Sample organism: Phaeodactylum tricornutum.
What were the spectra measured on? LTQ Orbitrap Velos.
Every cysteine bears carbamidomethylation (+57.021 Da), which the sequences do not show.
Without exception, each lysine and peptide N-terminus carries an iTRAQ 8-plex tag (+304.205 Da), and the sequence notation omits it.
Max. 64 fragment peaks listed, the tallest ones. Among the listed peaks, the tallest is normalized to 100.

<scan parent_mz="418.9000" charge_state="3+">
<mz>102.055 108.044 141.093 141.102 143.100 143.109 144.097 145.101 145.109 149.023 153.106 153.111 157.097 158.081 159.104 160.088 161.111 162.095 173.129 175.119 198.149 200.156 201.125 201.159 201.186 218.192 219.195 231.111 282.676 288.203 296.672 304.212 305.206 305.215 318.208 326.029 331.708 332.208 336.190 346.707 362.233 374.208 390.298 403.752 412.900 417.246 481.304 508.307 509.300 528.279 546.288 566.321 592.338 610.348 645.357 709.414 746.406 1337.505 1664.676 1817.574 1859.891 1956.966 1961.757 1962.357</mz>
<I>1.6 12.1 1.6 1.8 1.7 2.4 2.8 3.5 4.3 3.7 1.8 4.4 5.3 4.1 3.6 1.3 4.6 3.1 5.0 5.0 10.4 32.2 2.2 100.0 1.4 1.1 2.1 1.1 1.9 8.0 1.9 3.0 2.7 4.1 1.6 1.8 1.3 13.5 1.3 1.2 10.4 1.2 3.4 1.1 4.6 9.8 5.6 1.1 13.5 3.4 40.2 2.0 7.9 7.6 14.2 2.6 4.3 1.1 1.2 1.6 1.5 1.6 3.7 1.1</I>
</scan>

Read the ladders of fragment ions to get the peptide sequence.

Precursor m/z 418.9000 at 3+ works out to 1253.678 Da neutral mass.

We read the y series from the C-terminus, starting from water plus a proton (19.018):
y1 175.119: +156.101 = R
y2 288.203: +113.084 = L/I
y3 417.246: +129.043 = E
y4 546.288: +129.042 = E
y5 645.357: +99.069 = V
y6 746.406: +101.049 = T
Remaining mass between the last y ion and MH+: 508.28 = possibly F + G, or G + M(+15.99), after taking off the terminal +304.21 (order not shown)

b series | from N-terminus | start H+ (1.007):
b1 362.233: +361.226 = G with the terminal +304.21
b2 509.300: +147.067 = F
b3 610.348: +101.048 = T
b4 709.414: +99.066 = V

The matched peptide reads GFTVEELR and has a calculated mass of 1253.692 Da. Caveat: nothing in these steps tells L from I.

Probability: 0.90
Fragment annotation: 102.06 immonium E, 175.12 y1, 288.20 y2, 305.22 intact tag, 362.23 b1, 412.90 prec-H2O(3+), 417.25 y3, 481.30 a2, 509.30 b2, 528.28 y4-H2O, 546.29 y4, 592.34 b3-H2O, 610.35 b3, 645.36 y5, 709.41 b4, 746.41 y6